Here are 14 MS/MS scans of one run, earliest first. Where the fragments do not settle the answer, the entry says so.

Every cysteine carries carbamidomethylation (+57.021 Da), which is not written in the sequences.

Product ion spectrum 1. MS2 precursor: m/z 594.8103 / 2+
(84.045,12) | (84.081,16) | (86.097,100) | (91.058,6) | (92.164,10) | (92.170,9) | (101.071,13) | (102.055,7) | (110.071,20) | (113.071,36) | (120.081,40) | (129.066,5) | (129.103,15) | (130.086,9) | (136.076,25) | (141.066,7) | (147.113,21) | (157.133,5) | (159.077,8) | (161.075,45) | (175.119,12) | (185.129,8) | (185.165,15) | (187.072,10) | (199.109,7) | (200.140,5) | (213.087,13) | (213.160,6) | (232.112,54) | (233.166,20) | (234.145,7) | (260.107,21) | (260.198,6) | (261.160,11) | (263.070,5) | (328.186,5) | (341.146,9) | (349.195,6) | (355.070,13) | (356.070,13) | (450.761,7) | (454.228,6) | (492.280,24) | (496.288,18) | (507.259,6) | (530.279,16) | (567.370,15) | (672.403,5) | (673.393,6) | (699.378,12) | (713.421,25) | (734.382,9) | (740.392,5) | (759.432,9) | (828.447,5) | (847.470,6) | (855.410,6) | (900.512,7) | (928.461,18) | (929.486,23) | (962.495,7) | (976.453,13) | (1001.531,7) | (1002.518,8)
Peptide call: AGPDLQVCLSK with an M+1 precursor
How sure: probable, 95%
PTMs: only the fixed ones
Backbone bonds with an ion: 7 of 10
Protein match: Glypican-5 (Gpc5, Q8CAL5)
Neutral mass: 1187.606 Da (M+1 peak)
Fragment annotation: 84.045 is immonium Q-NH3, 84.081 is immonium K-NH3, 86.097 is immonium L/I, 101.071 is a2+, 129.066 is b2+, 129.103 is y1-H2O+, 130.086 is y1-NH3+, 147.113 is y1+, 234.145 is y2+, 341.146 is b4+, 454.228 is b5+, 507.259 is y4+, 530.279 is y9++, 734.382 is y6+, 847.470 is y7+, 962.495 is y8+

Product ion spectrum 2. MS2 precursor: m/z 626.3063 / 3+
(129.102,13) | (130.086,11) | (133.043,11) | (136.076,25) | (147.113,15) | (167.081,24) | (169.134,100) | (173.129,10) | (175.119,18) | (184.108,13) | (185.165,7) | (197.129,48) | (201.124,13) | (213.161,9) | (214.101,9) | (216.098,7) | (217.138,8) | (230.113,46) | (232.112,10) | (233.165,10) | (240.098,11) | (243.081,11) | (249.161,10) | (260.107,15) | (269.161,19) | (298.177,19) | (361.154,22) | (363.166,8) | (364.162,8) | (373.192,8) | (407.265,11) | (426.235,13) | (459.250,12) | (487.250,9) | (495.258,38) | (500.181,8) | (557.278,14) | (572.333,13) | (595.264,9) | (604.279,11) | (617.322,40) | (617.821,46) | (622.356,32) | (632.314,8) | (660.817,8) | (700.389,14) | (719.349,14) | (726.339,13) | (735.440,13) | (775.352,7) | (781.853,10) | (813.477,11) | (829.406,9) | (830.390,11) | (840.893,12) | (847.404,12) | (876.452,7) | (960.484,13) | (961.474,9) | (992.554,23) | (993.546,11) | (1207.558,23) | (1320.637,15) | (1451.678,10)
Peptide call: PVTQMLSCLQSHPEHI
How sure: secure, 99%
PTMs: only the fixed ones
Backbone bonds with an ion: 11 of 15
Protein match: Glycerol-3-phosphate dehydrogenase 1-like protein (Gpd1l, Q3ULJ0)
Neutral mass: 1875.897 Da
Fragment annotation: 133.043 is immonium C(cam), 169.134 is a2+, 173.129 is internal VT-CO, 197.129 is b2+, 201.124 is internal VT, 216.098 is internal QS, 230.113 is internal TQ, 232.112 is internal QM-CO, 260.107 is internal QM, 269.161 is y2+, 298.177 is b3+, 361.154 is internal TQM, 364.162 is internal HPE, 373.192 is internal QML, 426.235 is b4+, 495.258 is y4+, 557.278 is b5+, 595.264 is y10-H2O++, 604.279 is y10++, 632.314 is y5+, 660.817 is y11++, 719.349 is y6+, 726.339 is y12++, 781.853 is y13-NH3++, 829.406 is y7-H2O+, 830.390 is y7-NH3+, 840.893 is y14++, 847.404 is y7+, 960.484 is y8+, 1207.558 is y10+, 1320.637 is y11+, 1451.678 is y12+

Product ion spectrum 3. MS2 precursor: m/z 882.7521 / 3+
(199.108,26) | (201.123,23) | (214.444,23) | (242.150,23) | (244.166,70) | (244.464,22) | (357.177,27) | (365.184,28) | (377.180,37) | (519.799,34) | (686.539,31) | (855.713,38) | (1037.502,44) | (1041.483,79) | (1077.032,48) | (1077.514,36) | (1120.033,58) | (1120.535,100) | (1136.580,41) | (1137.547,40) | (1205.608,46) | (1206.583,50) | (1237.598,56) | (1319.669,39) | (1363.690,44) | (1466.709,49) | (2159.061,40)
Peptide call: YGWSADESGQVFICSQ[+0.9840]EESIKPK
How sure: favoured, 80%
Neutral mass: 2645.234 Da
Fragment annotation: 244.166 is y2+, 1041.483 is y18++, 1077.032 is y19++, 1120.535 is y20++, 1206.583 is y10+, 1319.669 is y11+, 1466.709 is y12+

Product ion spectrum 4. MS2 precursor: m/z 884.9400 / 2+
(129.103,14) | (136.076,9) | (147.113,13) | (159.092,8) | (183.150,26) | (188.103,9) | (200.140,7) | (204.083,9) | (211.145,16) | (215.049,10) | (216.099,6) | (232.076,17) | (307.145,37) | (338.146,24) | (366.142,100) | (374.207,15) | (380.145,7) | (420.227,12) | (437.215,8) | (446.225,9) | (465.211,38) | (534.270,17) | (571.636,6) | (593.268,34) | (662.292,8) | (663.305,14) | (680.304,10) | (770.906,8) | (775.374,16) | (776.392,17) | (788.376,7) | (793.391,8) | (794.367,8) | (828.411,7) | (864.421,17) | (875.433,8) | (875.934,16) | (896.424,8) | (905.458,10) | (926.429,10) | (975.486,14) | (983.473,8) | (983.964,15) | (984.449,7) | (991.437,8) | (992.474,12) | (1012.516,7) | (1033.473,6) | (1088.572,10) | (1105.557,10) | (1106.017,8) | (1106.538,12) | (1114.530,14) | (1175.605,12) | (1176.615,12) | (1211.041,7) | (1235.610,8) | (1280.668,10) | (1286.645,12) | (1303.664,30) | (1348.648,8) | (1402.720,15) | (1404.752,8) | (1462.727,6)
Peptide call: [+43.0058]-ADHVQSLAQLENLCK
How sure: favoured, 75%
Neutral mass: 1767.865 Da
Fragment annotation: 129.103 is y1-H2O+, 147.113 is y1+, 307.145 is y2+, 420.227 is y3+, 534.270 is y4+, 663.305 is y5+, 776.392 is y6+, 794.367 is b7+, 875.934 is precursor-H2O++, 975.486 is y8+, 1088.572 is y9+, 1106.538 is b10+, 1175.605 is y10+, 1176.615 is y10+ iso1, 1235.610 is b11+, 1286.645 is y11-NH3+, 1303.664 is y11+, 1402.720 is y12+, 1462.727 is b13+

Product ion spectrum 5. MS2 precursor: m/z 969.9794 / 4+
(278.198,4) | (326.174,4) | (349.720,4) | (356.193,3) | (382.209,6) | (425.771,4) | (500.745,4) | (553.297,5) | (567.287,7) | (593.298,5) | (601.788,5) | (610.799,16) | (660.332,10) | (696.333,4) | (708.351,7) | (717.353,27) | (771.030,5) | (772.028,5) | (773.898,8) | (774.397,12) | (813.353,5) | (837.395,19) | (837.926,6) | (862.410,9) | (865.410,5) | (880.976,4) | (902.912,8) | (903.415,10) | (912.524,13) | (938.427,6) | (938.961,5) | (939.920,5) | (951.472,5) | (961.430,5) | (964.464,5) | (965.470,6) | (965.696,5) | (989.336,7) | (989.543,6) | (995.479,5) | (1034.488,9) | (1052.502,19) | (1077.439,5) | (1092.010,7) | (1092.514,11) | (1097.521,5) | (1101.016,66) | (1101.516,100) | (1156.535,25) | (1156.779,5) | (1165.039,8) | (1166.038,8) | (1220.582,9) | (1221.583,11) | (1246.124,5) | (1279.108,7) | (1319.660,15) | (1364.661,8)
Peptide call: SPSPTVHASSTPAVNIQPDIAGGWDWHTKPGGFGMGSK with an M+2 precursor
How sure: probable, 90%
PTMs: none
Backbone bonds with an ion: 9 of 37
Protein match: Auxilin (Dnajc6, Q80TZ3)
Neutral mass: 3875.888 Da (M+2 peak)
Fragment annotation: 356.193 is internal NIQ, 382.209 is internal PAVN, 593.298 is y12-H2O++, 601.788 is b13-H2O++, 610.799 is b13++, 660.332 is b14++, 708.351 is b15-H2O++, 717.353 is b15++, 773.898 is b16++, 774.397 is b16++ iso1, 837.395 is y9+, 837.926 is b17++, 865.410 is y16-H2O++, 902.912 is y17++, 903.415 is y17++ iso1, 938.427 is y18++, 1034.488 is b11-H2O+, 1052.502 is b11+, 1092.010 is y21-H2O++, 1092.514 is y21-NH3++, 1101.016 is y21++, 1101.516 is y21++ iso1, 1156.535 is y22-NH3++, 1165.039 is y22++, 1220.582 is b13+, 1221.583 is y23++, 1319.660 is b14+

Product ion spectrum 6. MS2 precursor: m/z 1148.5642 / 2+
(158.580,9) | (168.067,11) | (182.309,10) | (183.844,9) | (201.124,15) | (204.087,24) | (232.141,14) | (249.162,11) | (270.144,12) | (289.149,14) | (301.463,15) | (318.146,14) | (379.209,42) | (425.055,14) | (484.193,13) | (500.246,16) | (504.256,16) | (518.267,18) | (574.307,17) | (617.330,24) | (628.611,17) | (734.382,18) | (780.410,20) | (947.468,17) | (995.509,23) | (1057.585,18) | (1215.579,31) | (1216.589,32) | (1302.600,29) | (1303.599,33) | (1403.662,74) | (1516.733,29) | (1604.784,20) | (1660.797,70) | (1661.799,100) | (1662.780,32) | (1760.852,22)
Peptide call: LSFTSVGSITSGYSQSSQVFGR with an M+1 precursor
How sure: favoured, 75%
Neutral mass: 2295.114 Da (M+1 peak)
Fragment annotation: 201.124 is b2+, 232.141 is y2+, 379.209 is y3+, 518.267 is b5-H2O+, 617.330 is b6-H2O+, 780.410 is y7+, 995.509 is y9+, 1215.579 is y11+, 1216.589 is y11+ iso1, 1302.600 is y12+, 1303.599 is y12+ iso1, 1403.662 is y13+, 1516.733 is y14+, 1660.797 is y16+, 1661.799 is y16+ iso1

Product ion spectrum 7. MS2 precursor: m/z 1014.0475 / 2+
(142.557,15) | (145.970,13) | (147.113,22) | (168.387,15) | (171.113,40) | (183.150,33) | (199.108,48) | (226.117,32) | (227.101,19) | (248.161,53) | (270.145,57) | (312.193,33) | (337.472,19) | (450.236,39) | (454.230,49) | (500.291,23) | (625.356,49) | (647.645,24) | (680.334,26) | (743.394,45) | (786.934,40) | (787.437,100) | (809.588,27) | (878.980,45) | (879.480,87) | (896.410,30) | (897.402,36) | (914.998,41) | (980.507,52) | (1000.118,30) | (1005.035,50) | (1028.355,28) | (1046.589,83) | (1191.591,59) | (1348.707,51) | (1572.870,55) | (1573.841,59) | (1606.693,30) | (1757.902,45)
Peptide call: TPAPSPQTSLPNPITYLTK with an M+1 precursor
How sure: probable, 90%
PTMs: none
Backbone bonds with an ion: 8 of 18
Protein match: NADH dehydrogenase [ubiquinone] 1 beta subcomplex subunit 10 (Ndufb10, Q9DCS9)
Neutral mass: 2026.080 Da (M+1 peak)
Fragment annotation: 147.113 is y1+, 171.113 is a2+, 199.108 is b2+, 226.117 is internal PQ, 248.161 is y2+, 270.145 is b3+, 312.193 is internal PIT, 450.236 is internal PAPSP, 454.230 is b5+, 625.356 is y5+, 786.934 is y14++, 787.437 is y14++ iso1, 878.980 is y16++, 879.480 is y16++ iso1, 980.507 is b10+, 1005.035 is precursor-NH3++, 1046.589 is y9+, 1191.591 is b12+, 1572.870 is y14+

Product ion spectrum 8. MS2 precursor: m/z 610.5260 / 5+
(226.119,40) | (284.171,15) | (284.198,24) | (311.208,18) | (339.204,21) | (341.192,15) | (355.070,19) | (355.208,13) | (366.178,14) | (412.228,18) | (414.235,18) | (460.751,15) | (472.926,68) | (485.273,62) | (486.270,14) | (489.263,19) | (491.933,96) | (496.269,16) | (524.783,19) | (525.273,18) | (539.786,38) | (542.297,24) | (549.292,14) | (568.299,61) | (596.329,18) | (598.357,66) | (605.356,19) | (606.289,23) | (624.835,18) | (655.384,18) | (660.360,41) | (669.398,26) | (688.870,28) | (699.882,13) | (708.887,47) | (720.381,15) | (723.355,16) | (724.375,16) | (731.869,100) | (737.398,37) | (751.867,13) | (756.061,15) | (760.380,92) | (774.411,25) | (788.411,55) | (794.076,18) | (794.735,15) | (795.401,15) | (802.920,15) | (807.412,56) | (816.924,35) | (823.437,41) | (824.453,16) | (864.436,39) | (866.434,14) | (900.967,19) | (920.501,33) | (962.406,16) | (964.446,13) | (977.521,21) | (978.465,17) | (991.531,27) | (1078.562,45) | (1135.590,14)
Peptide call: no reliable match
Neutral mass: 3047.594 Da

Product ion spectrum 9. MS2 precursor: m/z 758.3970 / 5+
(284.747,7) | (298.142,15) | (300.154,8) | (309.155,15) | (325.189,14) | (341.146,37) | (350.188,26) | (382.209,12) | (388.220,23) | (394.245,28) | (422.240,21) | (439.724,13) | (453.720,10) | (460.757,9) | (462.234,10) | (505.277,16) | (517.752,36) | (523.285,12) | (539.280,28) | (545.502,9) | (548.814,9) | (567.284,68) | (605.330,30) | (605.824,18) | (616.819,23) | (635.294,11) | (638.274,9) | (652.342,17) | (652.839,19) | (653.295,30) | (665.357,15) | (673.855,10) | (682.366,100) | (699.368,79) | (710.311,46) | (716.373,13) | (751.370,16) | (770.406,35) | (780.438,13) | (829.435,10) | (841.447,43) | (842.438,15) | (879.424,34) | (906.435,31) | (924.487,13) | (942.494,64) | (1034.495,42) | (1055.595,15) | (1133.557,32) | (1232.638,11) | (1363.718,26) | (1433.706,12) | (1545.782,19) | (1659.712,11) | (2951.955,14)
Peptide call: HSEEGLGPVQVVAEIPDQPEALQPGPGITAAPVDSGPK with an M+1 precursor
How sure: probable, 85%
PTMs: none
Backbone bonds with an ion: 15 of 37
Protein match: Proline-rich transmembrane protein 2 (Prrt2, E9PUL5)
Neutral mass: 3786.949 Da (M+1 peak)
Fragment annotation: 298.142 is internal PEA, 300.154 is internal EGL, 309.155 is internal PGPG, 325.189 is internal PVQ, 341.146 is internal PDQ, 350.188 is y7++, 382.209 is internal GPVQ, 388.220 is y4+, 422.240 is internal PGPGI, 453.720 is b9++, 517.752 is b10++, 523.285 is internal PGPGIT, 539.280 is internal PEALQ, 567.284 is b11++, 605.330 is y13++, 616.819 is b12++, 652.342 is b13++, 652.839 is b13++ iso1, 653.295 is b6+, 673.855 is y15-NH3++, 682.366 is y15++, 699.368 is y7+, 710.311 is b7+, 770.406 is y8+, 841.447 is y9+, 906.435 is b9+, 924.487 is y10-H2O+, 942.494 is y10+, 1034.495 is b10+, 1133.557 is b11+, 1232.638 is b12+, 1363.718 is y15+, 1545.782 is b15+

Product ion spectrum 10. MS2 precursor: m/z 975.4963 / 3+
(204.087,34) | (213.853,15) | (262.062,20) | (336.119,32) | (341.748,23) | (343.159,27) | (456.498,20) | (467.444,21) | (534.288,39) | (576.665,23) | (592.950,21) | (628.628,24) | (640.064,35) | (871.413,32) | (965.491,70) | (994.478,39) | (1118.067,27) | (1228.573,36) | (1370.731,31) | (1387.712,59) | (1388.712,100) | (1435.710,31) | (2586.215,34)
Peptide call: TYHDLRHAFSPVASVESASGETLHSPK with an M+1 precursor
How sure: uncertain, 60%
Neutral mass: 2923.467 Da (M+1 peak)
Fragment annotation: 965.491 is y19++, 994.478 is b8+, 1228.573 is b10+

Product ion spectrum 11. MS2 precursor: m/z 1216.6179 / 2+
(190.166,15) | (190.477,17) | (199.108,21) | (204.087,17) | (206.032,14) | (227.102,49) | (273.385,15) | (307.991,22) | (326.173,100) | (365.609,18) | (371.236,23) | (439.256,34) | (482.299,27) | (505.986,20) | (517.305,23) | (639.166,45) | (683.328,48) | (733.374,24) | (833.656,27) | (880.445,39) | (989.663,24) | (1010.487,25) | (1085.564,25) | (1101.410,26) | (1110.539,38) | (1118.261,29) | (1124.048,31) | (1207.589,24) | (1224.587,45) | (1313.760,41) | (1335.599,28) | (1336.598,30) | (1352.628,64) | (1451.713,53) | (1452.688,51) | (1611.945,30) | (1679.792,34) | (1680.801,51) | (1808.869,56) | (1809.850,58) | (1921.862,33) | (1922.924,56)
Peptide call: LAPEVLEDLVQNTEFSEQELK with an M+1 precursor
How sure: uncertain, 40%
Other possibilities: LAPEVLEDLVQ[+0.9840]NTEFSEQELK (outside chance, 20%); LAPEVLEDLVQN[+0.9840]TEFSEQELK (outside chance, 10%)
Neutral mass: 2431.221 Da (M+1 peak)
Fragment annotation, taking the likeliest candidate: 326.173 is internal PEV, 371.236 is y3-H2O+, 439.256 is internal PEVL, 517.305 is y4+, 683.328 is internal PEVLED, 733.374 is y6+, 880.445 is y7+, 1110.539 is y9+, 1124.048 is y19++, 1207.589 is precursor-NH3++, 1224.587 is y10+, 1335.599 is y11-NH3+, 1336.598 is y11-NH3+ iso1, 1352.628 is y11+, 1451.713 is y12+, 1679.792 is y14+, 1680.801 is y14+ iso1, 1808.869 is y15+

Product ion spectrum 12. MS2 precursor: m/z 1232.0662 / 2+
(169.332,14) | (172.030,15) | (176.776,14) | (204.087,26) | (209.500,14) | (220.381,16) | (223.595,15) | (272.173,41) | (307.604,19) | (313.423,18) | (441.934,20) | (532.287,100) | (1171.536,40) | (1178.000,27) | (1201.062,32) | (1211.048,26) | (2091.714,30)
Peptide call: SRCSSIGVQDSEFPDHQPYPR with an M+1 precursor
How sure: uncertain, 55%
Neutral mass: 2462.118 Da (M+1 peak)
Fragment annotation: 272.173 is y2+, 532.287 is y4+

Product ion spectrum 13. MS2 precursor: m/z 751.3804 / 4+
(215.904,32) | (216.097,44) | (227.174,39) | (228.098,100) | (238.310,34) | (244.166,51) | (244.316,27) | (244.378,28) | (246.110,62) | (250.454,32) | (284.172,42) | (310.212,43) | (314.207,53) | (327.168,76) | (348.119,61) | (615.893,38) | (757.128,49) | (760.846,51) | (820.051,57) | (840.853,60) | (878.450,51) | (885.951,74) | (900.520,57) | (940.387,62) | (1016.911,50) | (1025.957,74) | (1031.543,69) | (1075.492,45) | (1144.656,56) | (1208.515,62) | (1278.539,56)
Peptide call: SGTVPTPLVVGLGAACELAQQEMEYDHK with an M+2 precursor
How sure: probable, 90%
PTMs: only the fixed ones
Backbone bonds with an ion: 7 of 27
Protein match: Cysteine desulfurase (Nfs1, Q9Z1J3)
Neutral mass: 3001.492 Da (M+2 peak)
Fragment annotation: 228.098 is b3-H2O+, 246.110 is b3+, 284.172 is y2+, 310.212 is internal PLV, 327.168 is b4-H2O+, 760.846 is y12++, 820.051 is y22+++, 840.853 is y13++, 940.387 is y16++, 1278.539 is y10+

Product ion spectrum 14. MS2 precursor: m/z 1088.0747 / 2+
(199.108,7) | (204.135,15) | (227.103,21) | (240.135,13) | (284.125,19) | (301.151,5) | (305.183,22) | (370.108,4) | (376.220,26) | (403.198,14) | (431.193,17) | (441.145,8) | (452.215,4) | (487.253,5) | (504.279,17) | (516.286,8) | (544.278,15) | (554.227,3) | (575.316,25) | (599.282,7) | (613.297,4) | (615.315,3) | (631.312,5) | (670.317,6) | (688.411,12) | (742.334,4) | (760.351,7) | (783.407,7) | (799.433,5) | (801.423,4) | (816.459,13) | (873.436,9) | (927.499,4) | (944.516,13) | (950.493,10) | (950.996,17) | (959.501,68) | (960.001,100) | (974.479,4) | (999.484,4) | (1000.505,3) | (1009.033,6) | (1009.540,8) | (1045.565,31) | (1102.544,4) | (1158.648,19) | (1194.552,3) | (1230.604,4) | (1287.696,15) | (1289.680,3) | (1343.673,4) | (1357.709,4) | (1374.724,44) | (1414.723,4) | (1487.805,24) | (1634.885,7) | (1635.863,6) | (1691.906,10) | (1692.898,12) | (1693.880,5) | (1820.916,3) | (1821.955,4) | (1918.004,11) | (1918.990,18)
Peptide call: ASVPEGFLSELTQQLAQATGK
How sure: probable, 90%
PTMs: none
Backbone bonds with an ion: 16 of 20
Neutral mass: 2174.135 Da
Fragment annotation: 199.108 is internal PE-CO, 204.135 is y2+, 227.103 is internal PE, 240.135 is b3-H2O+, 284.125 is internal PEG, 301.151 is internal QAT, 305.183 is y3+, 376.220 is y4+, 431.193 is internal PEGF, 487.253 is y5-NH3+, 504.279 is y5+, 544.278 is internal PEGFL, 575.316 is y6+, 631.312 is internal PEGFLS, 670.317 is b7-H2O+, 783.407 is b8-H2O+, 799.433 is y8-NH3+, 801.423 is b8+, 816.459 is y8+, 927.499 is y9-NH3+, 944.516 is y9+, 950.493 is y18-H2O++, 950.996 is y18-NH3++, 959.501 is y18++, 960.001 is y18++ iso1, 999.484 is b10-H2O+, 1009.033 is y19++, 1009.540 is y19++ iso1, 1045.565 is y10+, 1158.648 is y11+, 1287.696 is y12+, 1357.709 is y13-NH3+, 1374.724 is y13+, 1487.805 is y14+, 1634.885 is y15+, 1691.906 is y16+, 1692.898 is y16+ iso1, 1918.004 is y18+

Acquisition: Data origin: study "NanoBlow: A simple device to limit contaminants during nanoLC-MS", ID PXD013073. Organism: Mus musculus. Whole mouse brain lysed in SDC, reduced/alkylated, trypsin digested, HLB-SPE cleanup; Easy-nLC 1000 with 7 cm C18-AQ column, 12 or 120 min gradients, Q Exactive positive mode, top-15 DDA HCD. Sample details: material: brain tryptic digest; dose: 100 ng peptide injected. Protein digestion was performed with trypsin. Acquired on Q Exactive with HCD.